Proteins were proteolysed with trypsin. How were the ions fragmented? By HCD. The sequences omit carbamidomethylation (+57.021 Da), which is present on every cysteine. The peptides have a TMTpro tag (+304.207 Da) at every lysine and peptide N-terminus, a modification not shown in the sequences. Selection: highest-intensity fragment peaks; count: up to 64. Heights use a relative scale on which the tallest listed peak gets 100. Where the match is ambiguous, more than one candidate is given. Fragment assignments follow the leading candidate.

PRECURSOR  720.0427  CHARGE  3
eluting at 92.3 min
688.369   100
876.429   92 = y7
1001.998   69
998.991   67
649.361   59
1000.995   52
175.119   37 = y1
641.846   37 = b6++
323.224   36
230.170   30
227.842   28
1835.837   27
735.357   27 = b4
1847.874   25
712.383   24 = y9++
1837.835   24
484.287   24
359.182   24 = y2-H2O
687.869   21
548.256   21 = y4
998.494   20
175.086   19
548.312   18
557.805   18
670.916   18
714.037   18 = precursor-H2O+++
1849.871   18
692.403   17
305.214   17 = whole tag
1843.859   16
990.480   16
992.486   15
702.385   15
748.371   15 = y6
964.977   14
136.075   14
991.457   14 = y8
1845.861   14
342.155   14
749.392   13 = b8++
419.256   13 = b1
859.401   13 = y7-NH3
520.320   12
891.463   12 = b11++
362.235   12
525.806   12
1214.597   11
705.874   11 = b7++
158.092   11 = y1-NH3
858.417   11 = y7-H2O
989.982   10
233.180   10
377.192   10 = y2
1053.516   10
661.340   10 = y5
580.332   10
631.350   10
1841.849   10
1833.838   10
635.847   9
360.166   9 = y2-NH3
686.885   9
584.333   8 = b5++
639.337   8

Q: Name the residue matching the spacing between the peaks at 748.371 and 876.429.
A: A gap of 128.058 fits glutamine (Q), residue mass 128.059.

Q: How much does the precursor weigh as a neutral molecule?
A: Applying (m/z − 1.00728) × 3 yields 2157.106 Da.

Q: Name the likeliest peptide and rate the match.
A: NNSDKDQSLGNW[+15.9949]R
Probability: 0.90

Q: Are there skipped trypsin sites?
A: The count is 1, after K5.

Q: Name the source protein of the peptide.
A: Lamin-B2 (LMNB2, Q03252), residues 490 to 502.